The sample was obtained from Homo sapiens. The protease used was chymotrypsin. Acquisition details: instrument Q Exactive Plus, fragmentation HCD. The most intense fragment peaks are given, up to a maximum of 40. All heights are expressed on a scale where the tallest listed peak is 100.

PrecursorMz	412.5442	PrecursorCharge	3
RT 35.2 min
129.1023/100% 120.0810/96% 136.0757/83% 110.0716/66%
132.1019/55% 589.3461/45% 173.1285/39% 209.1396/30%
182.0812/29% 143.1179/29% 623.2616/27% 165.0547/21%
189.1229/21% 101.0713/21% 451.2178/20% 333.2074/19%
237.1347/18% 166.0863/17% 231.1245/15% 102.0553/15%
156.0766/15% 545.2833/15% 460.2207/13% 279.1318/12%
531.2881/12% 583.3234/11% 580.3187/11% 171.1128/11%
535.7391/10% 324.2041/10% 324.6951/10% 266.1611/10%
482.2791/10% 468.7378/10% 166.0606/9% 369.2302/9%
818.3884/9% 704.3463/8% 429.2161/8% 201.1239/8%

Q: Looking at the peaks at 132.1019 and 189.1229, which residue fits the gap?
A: They sit 57.0210 apart, and that matches glycine (G) (residue mass 57.0215).

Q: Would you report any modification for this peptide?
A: No modifications to list.

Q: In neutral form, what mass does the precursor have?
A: Multiplying (m/z − 1.00728) by 3 gives a neutral mass of 1234.611 Da.

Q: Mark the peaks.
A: 132.1019 -> y1 +L, 189.1229 -> y2 +G, 266.1611 -> b2 +KH, 429.2161 -> b3 +Y, 704.3463 -> b5 +FQ, 818.3884 -> b6 +N, 460.2207 -> b7 2+ +T, 171.1128 -> y2-H2O, 451.2178 -> b7-H2O 2+, 101.0713 -> imm(Q), 110.0716 -> imm(H), 120.0810 -> imm(F), 136.0757 -> imm(Y)

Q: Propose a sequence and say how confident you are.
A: KHYFQNTQGL
Confidence in the match: 99%